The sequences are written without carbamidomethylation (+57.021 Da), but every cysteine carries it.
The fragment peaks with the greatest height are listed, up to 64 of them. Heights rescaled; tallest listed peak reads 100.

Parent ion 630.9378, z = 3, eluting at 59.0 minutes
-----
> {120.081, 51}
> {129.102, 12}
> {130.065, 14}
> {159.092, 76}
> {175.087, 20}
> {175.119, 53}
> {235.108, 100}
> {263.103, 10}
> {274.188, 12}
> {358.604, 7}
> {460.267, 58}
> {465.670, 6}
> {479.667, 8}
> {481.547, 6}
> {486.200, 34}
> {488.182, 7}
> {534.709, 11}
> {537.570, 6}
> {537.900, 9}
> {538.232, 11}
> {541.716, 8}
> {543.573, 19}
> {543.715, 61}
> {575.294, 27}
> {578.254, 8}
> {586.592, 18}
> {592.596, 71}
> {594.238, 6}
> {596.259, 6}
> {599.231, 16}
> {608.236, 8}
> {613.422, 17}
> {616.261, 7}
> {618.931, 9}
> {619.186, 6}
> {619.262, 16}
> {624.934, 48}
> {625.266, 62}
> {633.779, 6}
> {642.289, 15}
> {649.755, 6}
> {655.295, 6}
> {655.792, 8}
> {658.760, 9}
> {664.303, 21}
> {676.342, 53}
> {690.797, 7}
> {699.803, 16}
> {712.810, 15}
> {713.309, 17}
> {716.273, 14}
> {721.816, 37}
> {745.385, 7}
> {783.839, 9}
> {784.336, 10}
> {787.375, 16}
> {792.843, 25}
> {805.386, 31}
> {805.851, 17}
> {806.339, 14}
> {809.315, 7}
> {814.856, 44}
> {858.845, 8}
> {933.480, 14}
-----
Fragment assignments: 235.108 [a(2)], 159.092 [Imm-W], 592.596 [y(13)^3], 625.266 [parent-NH3^3], 543.715 [b(8)^2], 460.267 [y(3)], 676.342 [y(5)], 175.119 [y(1)], 120.081 [Imm-F], 624.934 [parent-H2O^3], 814.856 [y(12)^2], 721.816 [y(11)^2], 805.386 [y(6)], 575.294 [y(4)], 543.573 [y(12)^3], 805.851 [y(12)-H2O^2], 713.309 [y(11)-NH3^2], 787.375 [y(6)-H2O], 599.231 [b(9)-H2O^2], 712.810 [y(11)-H2O^2], 933.480 [y(7)], 806.339 [y(12)-NH3^2], 716.273 [b(11)^2], 274.188 [y(2)], 534.709 [b(8)-H2O^2], 263.103 [b(2)], 658.760 [b(10)^2], 608.236 [b(9)^2], 858.845 [b(13)^2], 809.315 [b(12)^2], 649.755 [b(10)-H2O^2], 481.547 [y(11)^3]
Leading candidate: DFWDNLEKETDWVR plus a calcium ion in place of two protons (+37.947 Da), site not determined
ID confidence: good, 90%
From protein: Apolipoprotein A-I (Apoa1, Q00623) | Taxon: Mus musculus | Measured neutral mass: 1889.792 Da

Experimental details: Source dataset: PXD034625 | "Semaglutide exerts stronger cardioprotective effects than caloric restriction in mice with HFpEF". Sampled organism(s): Mus musculus. The sample: material: blood plasma. Proteolytic enzyme: trypsin. Ions fragmented via HCD.